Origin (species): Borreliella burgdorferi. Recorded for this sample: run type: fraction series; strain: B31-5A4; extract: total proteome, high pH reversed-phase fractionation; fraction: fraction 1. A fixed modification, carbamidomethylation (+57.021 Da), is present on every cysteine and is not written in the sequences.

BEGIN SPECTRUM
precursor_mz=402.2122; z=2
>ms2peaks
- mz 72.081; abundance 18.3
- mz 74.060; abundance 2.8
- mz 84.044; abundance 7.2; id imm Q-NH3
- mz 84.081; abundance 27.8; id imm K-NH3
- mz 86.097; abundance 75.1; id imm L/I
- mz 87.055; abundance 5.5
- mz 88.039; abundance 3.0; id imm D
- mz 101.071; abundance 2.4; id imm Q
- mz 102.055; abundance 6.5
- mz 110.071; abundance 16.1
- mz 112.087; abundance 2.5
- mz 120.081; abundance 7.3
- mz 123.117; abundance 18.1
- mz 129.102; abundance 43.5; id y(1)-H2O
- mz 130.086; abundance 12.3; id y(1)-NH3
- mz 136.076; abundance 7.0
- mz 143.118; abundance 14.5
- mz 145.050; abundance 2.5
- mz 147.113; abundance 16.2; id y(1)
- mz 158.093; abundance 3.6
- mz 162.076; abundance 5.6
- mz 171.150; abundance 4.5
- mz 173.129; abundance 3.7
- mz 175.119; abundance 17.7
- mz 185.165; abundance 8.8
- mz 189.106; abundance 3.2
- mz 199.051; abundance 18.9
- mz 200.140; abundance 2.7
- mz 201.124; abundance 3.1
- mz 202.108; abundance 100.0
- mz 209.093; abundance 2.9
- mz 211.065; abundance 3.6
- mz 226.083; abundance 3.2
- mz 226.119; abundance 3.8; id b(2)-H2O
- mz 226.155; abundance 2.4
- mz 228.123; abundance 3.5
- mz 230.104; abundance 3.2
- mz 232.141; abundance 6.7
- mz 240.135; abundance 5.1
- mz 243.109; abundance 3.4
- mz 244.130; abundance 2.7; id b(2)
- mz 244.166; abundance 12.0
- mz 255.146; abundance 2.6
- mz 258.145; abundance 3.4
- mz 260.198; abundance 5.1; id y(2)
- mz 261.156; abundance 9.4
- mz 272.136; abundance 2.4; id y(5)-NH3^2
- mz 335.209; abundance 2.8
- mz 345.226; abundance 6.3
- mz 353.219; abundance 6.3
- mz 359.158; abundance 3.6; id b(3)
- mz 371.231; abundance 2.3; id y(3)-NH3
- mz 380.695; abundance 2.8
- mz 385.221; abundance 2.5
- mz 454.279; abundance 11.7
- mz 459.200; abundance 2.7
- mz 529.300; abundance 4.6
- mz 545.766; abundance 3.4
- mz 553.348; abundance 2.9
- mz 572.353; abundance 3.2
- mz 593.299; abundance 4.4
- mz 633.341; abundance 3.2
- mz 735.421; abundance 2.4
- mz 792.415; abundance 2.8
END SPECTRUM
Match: KN(+0.98)DGQIK (strong)
Molecular formula: C33H58N10O13
Share of listed intensity explained: 34%
Neutral mass: 802.410 Da
Order not fixed by the main ion series: K1-N2, G4-Q5